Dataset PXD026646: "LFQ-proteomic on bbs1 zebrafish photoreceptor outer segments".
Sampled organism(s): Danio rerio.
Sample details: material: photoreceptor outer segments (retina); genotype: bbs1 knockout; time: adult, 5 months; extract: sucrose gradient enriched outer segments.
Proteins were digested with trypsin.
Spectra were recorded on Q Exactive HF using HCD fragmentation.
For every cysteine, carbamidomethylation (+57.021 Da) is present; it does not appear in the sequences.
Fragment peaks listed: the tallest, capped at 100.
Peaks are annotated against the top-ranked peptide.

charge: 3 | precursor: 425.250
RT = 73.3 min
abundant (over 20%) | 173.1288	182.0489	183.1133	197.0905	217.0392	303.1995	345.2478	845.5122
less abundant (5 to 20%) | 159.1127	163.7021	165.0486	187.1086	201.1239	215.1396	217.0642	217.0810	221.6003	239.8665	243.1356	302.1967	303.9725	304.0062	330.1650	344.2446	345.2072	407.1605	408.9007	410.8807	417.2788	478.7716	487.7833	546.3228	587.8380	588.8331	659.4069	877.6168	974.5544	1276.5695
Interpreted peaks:
| m/z | ion |
|---|---|
| 417.2788 | y4 |
| 546.3228 | y5 +E |
| 659.4069 | y6 +L |
| 845.5122 | y8 +SV |
| 974.5544 | y9 +E |
| 487.7833 | y9^2+ |
| 587.8380 | y11^2+ +SL |
| 187.1086 | b2 +VS |
| 478.7716 | y9-H2O^2+ |
| 159.1127 | a2 |
Interpretation: VSLESVLEAAKK - 99%
Chemical formula: C56H100N14O19 | Calculated monoisotopic mass: 1272.7289 Da | Explained intensity: 17% | Bonds covered: 7 of 11 | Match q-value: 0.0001 | Source protein: Peroxiredoxin-like 2A (prxl2a, Q6PBP3) | Measured neutral mass: 1272.728 Da | Order taken from the database: S5-V6, A9-K12